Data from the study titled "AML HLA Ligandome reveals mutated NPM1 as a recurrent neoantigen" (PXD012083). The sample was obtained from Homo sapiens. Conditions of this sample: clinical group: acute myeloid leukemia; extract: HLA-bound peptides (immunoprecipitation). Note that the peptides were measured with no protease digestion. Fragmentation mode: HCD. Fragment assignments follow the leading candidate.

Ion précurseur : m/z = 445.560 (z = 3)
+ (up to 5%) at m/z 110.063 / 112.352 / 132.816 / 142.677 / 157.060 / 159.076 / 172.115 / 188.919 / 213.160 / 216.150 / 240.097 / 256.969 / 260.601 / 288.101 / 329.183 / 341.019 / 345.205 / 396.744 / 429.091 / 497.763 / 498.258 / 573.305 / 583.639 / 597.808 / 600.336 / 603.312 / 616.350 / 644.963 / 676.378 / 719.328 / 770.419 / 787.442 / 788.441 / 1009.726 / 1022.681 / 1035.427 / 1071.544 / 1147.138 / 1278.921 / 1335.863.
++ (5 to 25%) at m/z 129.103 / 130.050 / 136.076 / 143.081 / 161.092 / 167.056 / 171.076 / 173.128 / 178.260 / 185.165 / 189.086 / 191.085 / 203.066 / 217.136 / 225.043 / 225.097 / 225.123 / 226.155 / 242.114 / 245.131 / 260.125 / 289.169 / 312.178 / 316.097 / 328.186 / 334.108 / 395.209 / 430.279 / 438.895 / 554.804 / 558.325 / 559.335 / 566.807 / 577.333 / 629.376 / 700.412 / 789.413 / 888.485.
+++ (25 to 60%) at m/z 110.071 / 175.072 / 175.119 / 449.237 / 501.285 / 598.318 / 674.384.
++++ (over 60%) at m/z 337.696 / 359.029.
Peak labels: 175.12 y1+ +R | 312.18 y2+ +H | 449.24 y3+ +H | 225.12 y3++ | 577.33 y4+ +K | 289.17 y4++ | 674.38 y5+ +P | 337.70 y5++ | 789.41 y6+ +D | 395.21 y6++ | 888.49 y7+ +V | 501.29 y8++ +L | 566.81 y9++ +M | 203.07 b2+ +DS | 334.11 b3+ +M | 329.18 y5-NH3++ | 316.10 b3-H2O+ | 175.07 a2+ | 185.17 internal-LV-CO | 213.16 internal-LV | 217.14 internal-ML-CO | 226.16 internal-PK | 245.13 internal-ML | 328.19 internal-LVD | 110.07 immonium H
ID: DSMLVDPKHHR
Est. probability: 99%
Matched intensity: 52%
Cleavages seen: 9 of 10
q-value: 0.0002
Measured neutral mass: 1333.658 Da